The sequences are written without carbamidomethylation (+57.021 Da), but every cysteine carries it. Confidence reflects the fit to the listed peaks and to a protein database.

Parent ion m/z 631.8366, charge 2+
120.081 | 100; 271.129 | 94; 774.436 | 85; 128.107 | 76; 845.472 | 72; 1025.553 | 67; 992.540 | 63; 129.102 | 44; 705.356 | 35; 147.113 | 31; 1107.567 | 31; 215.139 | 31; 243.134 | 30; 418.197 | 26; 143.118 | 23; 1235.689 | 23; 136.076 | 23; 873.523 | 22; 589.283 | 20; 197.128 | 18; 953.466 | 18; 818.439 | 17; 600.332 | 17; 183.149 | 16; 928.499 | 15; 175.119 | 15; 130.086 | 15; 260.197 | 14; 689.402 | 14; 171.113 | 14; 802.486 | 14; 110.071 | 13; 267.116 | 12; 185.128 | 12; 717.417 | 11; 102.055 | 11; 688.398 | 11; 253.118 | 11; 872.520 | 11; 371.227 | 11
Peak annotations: 147.11 = y1 +K; 260.20 = y2 +I; 717.42 = y6; 774.44 = y7 +G; 845.47 = y8 +A; 992.54 = y9 +F; 1107.57 = y10 +D; 271.13 = b2 +[+42.0106]-LD; 418.20 = b3 +F; 129.10 = y1-H2O; 130.09 = y1-NH3; 371.23 = y3-H2O; 253.12 = b2-H2O; 128.11 = a1; 243.13 = a2; 102.06 = E immonium; 120.08 = F immonium
Sequence: [+42.0106]-LDFAGTQVEIK
Certainty: 80%
Observed mass: 1261.659 Da

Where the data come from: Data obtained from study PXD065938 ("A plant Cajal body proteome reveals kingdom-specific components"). The analysed material came from Nicotiana benthamiana. Sample details: material: leaf nuclear fractions and isolated Cajal bodies; extract: fluorescence-activated sorted nuclei and particles, crosslink reversed; method: label-free, Orbitrap Exploris 480, top20 HCD; pooled peak list. Proteins were proteolysed with trypsin. Where isotope peaks gave a fragment's charge, it was converted to its singly charged m/z.